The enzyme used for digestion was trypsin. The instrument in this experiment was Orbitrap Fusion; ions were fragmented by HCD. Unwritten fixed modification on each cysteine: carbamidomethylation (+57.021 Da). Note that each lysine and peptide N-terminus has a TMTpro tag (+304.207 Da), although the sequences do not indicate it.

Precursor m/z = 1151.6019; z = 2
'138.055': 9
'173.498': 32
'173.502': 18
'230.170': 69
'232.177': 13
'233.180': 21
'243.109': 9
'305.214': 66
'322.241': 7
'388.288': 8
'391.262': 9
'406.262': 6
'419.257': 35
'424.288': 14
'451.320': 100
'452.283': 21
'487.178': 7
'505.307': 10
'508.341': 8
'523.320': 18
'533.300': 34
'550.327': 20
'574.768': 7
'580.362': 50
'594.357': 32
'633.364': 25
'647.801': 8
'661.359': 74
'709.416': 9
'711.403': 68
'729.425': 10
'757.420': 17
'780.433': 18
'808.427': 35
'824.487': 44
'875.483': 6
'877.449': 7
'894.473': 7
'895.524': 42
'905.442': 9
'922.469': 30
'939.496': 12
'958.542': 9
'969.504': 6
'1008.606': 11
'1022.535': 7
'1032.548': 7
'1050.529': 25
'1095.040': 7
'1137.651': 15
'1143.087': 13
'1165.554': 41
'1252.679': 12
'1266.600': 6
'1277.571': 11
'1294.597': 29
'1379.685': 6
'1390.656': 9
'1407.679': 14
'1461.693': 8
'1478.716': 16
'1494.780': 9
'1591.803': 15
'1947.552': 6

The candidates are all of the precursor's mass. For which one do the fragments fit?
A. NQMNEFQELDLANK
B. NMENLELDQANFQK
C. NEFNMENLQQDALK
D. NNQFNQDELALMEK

Answer: D

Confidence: confident, 99%
Fragment ions: 451.320 [y1], 661.359 [b3], 711.403 [y3], 305.214 [intact tag], 580.362 [y2], 824.487 [y4], 895.524 [y5], 1165.554 [b7], 419.257 [b1], 808.427 [b4], 533.300 [b2], 922.469 [b5], 1294.597 [b8], 1050.529 [b6], 633.364 [a3], 780.433 [a4], 1478.716 [b10], 1591.803 [b11], 1137.651 [y7], 1407.679 [b9], 1143.087 [precursor-NH3²⁺], 1252.679 [y8], 1277.571 [b8-NH3], 1008.606 [y6], 505.307 [a2], 243.109 [NQ internal], 1494.780 [y10], 391.262 [a1], 905.442 [b5-NH3], 1390.656 [b9-NH3], 1461.693 [b10-NH3], 1022.535 [a6], 487.178 [NQDE internal], 894.473 [a5], 1266.600 [a8], 1379.685 [a9]